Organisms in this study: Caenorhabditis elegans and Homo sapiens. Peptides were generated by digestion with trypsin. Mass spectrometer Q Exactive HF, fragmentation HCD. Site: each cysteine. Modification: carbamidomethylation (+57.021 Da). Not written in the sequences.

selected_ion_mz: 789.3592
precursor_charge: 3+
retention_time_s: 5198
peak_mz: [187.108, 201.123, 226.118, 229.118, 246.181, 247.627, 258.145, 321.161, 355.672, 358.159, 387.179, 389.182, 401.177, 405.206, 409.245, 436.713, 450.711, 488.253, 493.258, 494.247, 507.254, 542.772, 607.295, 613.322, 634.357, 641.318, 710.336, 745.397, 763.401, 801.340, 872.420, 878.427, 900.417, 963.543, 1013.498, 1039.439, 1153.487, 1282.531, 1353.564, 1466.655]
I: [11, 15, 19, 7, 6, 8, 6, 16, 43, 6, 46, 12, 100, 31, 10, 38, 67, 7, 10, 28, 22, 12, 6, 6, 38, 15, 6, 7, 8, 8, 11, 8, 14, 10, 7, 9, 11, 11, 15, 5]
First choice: REAHFCVLAEN[Deamidated]CDEPQYVK [0.95]
Modified residues: deamidation on N11; Elemental formula: C101H152N28O34S2; Share of listed intensity explained: 66%; From protein: Small ribosomal subunit protein eS12 (rps-12, P49196); Protein's organism: Caenorhabditis elegans; Neutral mass: 2365.056 Da; Stretches of unproven order: R1-H4, N11-C12, P15-Q16, V18-K19
Ions assigned: 401.177 b6++; 450.711 b7++; 634.357 y5+; 494.247 b4+; 507.254 b8++; 226.118 int. PQ; 321.161 b5++; 641.318 b5+; 1353.564 y11+; 900.417 b7+; 389.182 int. PQY; 542.772 b9++; 872.420 a7+; 1153.487 y9+; 1282.531 y10+; 409.245 y3+; 763.401 y6+; 801.340 b6+; 247.627 b4++; 878.427 y7+; 1013.498 b8+; 488.253 int. PQYV; 613.322 a5+; 607.295 b10++; 246.181 y2+; 1466.655 y12+